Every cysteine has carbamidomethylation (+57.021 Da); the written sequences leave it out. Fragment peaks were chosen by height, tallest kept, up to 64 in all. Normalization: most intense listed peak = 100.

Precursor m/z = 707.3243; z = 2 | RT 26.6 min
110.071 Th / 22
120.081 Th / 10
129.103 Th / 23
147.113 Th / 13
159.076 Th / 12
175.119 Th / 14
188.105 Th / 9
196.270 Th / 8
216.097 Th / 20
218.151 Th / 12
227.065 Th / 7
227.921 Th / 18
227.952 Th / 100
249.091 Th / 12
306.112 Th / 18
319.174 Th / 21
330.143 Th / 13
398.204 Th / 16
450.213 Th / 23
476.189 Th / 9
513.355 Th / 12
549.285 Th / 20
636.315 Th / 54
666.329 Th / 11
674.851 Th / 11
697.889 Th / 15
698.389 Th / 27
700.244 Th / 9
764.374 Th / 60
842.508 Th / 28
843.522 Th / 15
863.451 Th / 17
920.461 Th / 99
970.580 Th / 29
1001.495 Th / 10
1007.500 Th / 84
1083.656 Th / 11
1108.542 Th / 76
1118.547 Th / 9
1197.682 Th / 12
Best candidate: SAM(ox)TSGVQSVMGSR [90%]
Chemical formula: C54H96N18O22S2
Precursor mass error: -3.4 ppm
Explained intensity: 52%
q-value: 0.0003
Protein match: Perilipin-3 (Plin3, Q9DBG5)
Position in protein: 171-184
Precursor neutral mass: 1412.634 Da
Assignments:
ion	m/z
b(2)	159.076
y(1)	175.119
internal M(ox)T	249.091
b(3)	306.112
y(3)	319.174
y(4)	450.213
b(5)-H2O	476.189
y(5)	549.285
y(6)	636.315
y(7)	764.374
y(8)	863.451
y(9)	920.461
y(10)	1007.500
y(11)	1108.542
Probably mixed in: QSNIQTLDRPIK (2+, m/z 706.90): y(1) 147.113, b(2) 216.097, b(3) 330.143, y(4) 513.355, y(7) 842.508, y(9) 1083.656

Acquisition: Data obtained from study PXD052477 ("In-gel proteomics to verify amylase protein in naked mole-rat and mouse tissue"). The study's record names Mus musculus and Heterocephalus glaber. The sample: extract: in-gel tryptic digest. The protease used was trypsin. Recorded with HCD fragmentation (instrument: Orbitrap Exploris 480).